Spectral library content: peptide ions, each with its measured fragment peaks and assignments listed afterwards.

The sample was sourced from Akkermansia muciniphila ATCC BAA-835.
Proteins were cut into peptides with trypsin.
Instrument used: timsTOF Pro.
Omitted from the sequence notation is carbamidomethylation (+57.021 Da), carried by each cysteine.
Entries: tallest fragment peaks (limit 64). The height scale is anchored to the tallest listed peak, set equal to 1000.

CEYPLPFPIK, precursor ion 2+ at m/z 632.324
244.078: 21
245.128: 36 internal PF
262.085: 280 a2
263.077: 39
290.079: 329 b2
291.076: 40
291.144: 20
292.083: 32
342.175: 35
357.239: 138
357.251: 214 y3
391.193: 24
406.260: 38 y7²⁺
408.121: 24
415.212: 21
425.147: 89 a3
427.266: 53
435.133: 25 b3-H2O
441.235: 21
453.142: 437 b3
456.268: 47
461.165: 40
473.329: 25
493.254: 19
504.321: 24 y4
505.313: 21
514.234: 19
529.343: 21
533.169: 22
550.193: 63 b4
552.322: 28
573.369: 147
574.249: 24
575.251: 26
601.367: 640 y5
618.328: 25
622.353: 19
622.843: 29
622.857: 109
628.298: 21
635.283: 36 a5
663.279: 120 b5
672.425: 35
672.441: 106
713.469: 110
714.453: 151 y6
785.510: 22
786.459: 21
793.495: 33
811.505: 1000 y7
813.500: 45
828.458: 38
901.553: 29
907.376: 29
907.399: 69 b7
923.314: 28
974.564: 460 y8
1064.610: 41
1085.592: 20 y9-H2O
1245.628: 284
1245.702: 209
1262.702: 30
1263.640: 668 precursor
1264.711: 48
Match confidence: 0.99

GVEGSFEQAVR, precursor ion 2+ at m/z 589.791
207.117: 44
256.093: 24
274.119: 24
274.186: 34 y2
286.139: 119 b3
313.113: 33
331.132: 26
343.161: 31 b4
345.222: 156 y3
357.156: 47
375.165: 92
384.185: 28
385.170: 34
402.183: 42
402.195: 53 a5
403.160: 114
405.179: 31 internal FEQ
412.177: 31 b5-H2O
421.174: 24 internal EGSF
428.209: 30 internal EQAV
430.193: 60 b5
438.223: 34 y8-H2O²⁺
456.257: 47 y4-NH3
473.281: 551 y4
475.212: 30
502.740: 68 y9-H2O²⁺
504.206: 25
509.227: 22
514.193: 42
531.252: 42
532.202: 97
549.231: 28
559.246: 32 b6-H2O
561.275: 30 y10²⁺
577.266: 38 b6
584.314: 69 y5-H2O
585.293: 70 y5-NH3
602.323: 644 y5
627.329: 27
660.255: 58
706.300: 28 b7
731.295: 114
731.368: 37
749.390: 590 y6
764.368: 31
819.411: 31
834.362: 28 b8
836.415: 45
836.421: 363 y7
848.375: 34
865.401: 102
875.426: 104 y8-H2O
893.416: 33
893.444: 1000 y8
905.401: 30 b9
987.458: 58
1004.479: 124 b10
1022.487: 990 y9
1096.523: 38
1133.560: 29
1160.568: 226
1161.504: 66
1178.578: 250 precursor
1179.518: 67
Match confidence: 0.99

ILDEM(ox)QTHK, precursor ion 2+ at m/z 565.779
199.182: 13 a2
284.171: 38 y2
342.199: 23 b3
385.216: 34 y3
420.697: 14 y7-CH4SO²⁺
435.190: 11
443.686: 16 y7-H2O²⁺
444.251: 13
452.690: 52 y7²⁺
471.242: 26 b4
513.278: 31 y4
533.780: 60 precursor-CH4SO²⁺
548.758: 30
556.771: 27 precursor-H2O²⁺
557.753: 28
596.316: 26 y5-CH4SO
618.259: 14
618.279: 15 b5
621.209: 13
660.308: 125 y5
725.362: 25
726.344: 11
758.274: 19
771.338: 36 y6-H2O
789.354: 111 y6
822.371: 12
823.349: 14
840.377: 121 y7-CH4SO
849.387: 15
886.358: 77 y7-H2O
904.373: 46
904.379: 329 y7
953.464: 50 y8-CH4SO
955.464: 10
984.433: 21 b8
999.454: 20 y8-H2O
1017.464: 405 y8
1130.548: 1000 precursor
Match confidence: 0.99

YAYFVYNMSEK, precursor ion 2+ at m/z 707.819
207.113: 140 a2
225.093: 30
235.102: 84
235.109: 97 b2
247.143: 40 internal FV
283.145: 101 internal YF-CO
311.139: 188 internal YF
316.099: 22
330.230: 31
337.153: 28
347.176: 21
347.226: 49
353.150: 87
363.193: 57 y3
377.189: 33
382.175: 95 internal AYF
398.170: 203 b3
410.213: 35
476.222: 28 y4-H2O
478.174: 20
481.251: 28
494.229: 107 y4
509.239: 25 y8²⁺
512.225: 35
517.240: 153 a4
524.252: 22 internal FVYN
534.255: 23
545.236: 172 b4
571.300: 22
592.769: 22
594.323: 34
594.830: 51
599.282: 25
608.268: 210 y5
616.311: 98 a5
644.304: 121 b5
655.284: 41
659.841: 27
681.822: 24
685.815: 21
698.348: 76
698.870: 30
699.812: 39
699.839: 21
700.304: 32
709.819: 59
732.360: 33
753.324: 44 y6-H2O
771.331: 658 y6
782.305: 28
870.376: 35
870.403: 601 y7
871.434: 25
886.391: 32
903.518: 25
906.380: 20
921.421: 26 b7
983.423: 20
1017.466: 412 y8
1040.558: 24
1180.494: 31
1180.531: 380 y9
1413.619: 192
1415.733: 1000
Match confidence: 0.99